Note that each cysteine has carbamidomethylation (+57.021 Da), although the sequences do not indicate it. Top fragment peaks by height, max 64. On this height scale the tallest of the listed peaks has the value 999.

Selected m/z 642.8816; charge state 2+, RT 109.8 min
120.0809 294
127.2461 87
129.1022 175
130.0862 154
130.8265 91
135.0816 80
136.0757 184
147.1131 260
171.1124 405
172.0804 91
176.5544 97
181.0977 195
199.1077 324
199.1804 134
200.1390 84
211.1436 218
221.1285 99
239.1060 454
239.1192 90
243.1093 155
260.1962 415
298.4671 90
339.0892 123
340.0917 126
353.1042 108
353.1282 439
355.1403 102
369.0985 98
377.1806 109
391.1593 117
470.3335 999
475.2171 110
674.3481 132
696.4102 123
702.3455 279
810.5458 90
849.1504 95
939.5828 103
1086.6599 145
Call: PTFENLIPILK
Confidence: 99%
Chemical formula: C62H101N13O16; Monoisotopic mass: 1283.7489 Da; Mass error: -0.2 ppm; Share of listed intensity explained: 59%; Cleavages seen: 7 of 10; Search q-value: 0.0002; Taxon: Homo sapiens; Observed mass: 1283.749 Da; Order taken from the database: P1-T2, N5-L6, P8-I9
Identified fragments:
120.0809 294 imm. F
127.2461 87 none
129.1022 175 y1-18
130.0862 154 y1-17
130.8265 91 none
135.0816 80 none
136.0757 184 none
147.1131 260 y1
171.1124 405 a2
172.0804 91 none
176.5544 97 none
181.0977 195 b2-18
199.1077 324 b2
199.1804 134 none
200.1390 84 none
211.1436 218 internal-IP
221.1285 99 none
239.1060 454 none
239.1192 90 none
243.1093 155 none
260.1962 415 y2
298.4671 90 none
339.0892 123 none
340.0917 126 none
353.1042 108 none
353.1282 439 none
355.1403 102 none
369.0985 98 none
377.1806 109 none
391.1593 117 internal-FEN
470.3335 999 y4
475.2171 110 b4
674.3481 132 a6
696.4102 123 none
702.3455 279 b6
810.5458 90 y7
849.1504 95 none
939.5828 103 y8
1086.6599 145 y9

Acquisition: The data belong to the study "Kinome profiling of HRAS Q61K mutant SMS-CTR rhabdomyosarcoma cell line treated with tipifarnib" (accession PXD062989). Sample organism: Homo sapiens. Sample conditions: strain: SMS-CTR; material: rhabdomyosarcoma cell line; genotype: HRAS Q61K mutant; extract: multiplexed kinase inhibitor bead enrichment. Digestion enzyme: trypsin. Run on Q Exactive HF, fragmented with HCD.